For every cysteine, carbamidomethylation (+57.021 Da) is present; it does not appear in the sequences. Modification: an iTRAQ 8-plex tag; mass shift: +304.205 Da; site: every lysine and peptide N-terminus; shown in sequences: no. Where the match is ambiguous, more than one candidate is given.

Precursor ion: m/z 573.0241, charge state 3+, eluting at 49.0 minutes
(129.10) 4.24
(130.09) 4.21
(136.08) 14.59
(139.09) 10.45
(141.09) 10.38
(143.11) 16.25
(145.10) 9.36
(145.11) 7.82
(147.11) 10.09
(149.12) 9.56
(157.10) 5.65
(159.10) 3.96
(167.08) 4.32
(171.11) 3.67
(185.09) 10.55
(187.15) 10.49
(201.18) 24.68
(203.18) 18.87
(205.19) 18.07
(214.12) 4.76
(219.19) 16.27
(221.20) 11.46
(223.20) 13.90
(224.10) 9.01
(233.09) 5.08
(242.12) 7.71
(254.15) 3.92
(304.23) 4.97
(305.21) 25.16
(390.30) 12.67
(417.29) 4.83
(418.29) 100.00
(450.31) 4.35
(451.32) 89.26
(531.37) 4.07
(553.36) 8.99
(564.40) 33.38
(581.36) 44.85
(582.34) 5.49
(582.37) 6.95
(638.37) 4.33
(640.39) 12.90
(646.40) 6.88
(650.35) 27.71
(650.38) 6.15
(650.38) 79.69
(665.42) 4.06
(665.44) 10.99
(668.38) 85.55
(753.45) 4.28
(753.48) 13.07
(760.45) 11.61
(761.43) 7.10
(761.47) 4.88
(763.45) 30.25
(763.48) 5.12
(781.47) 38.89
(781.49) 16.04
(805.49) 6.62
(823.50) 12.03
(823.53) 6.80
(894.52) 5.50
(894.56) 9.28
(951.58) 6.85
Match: LYSILGTTLK - 99%
Intensity explained: 60%
Cleavages seen: 9 of 9
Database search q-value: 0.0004
Peak identities: 136.08: Imm-Y, 171.11: int. LG, 305.21: cleaved tag, 390.30: a1, 418.29: b1, 451.32: y1, 553.36: a2, 564.40: y2, 581.36: b2, 640.39: a3, 650.38: b3-18, 665.44: y3, 668.38: b3, 763.45: b4-18, 781.47: b4, 805.49: y5-18, 823.53: y5, 894.56: b5, 951.58: b6

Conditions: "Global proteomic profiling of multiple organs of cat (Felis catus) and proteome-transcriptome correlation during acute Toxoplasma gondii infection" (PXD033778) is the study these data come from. In terms of species, the sample is from Felis catus. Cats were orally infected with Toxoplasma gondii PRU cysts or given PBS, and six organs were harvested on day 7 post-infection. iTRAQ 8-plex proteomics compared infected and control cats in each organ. Proteolysis: trypsin. Data were collected on TripleTOF 5600.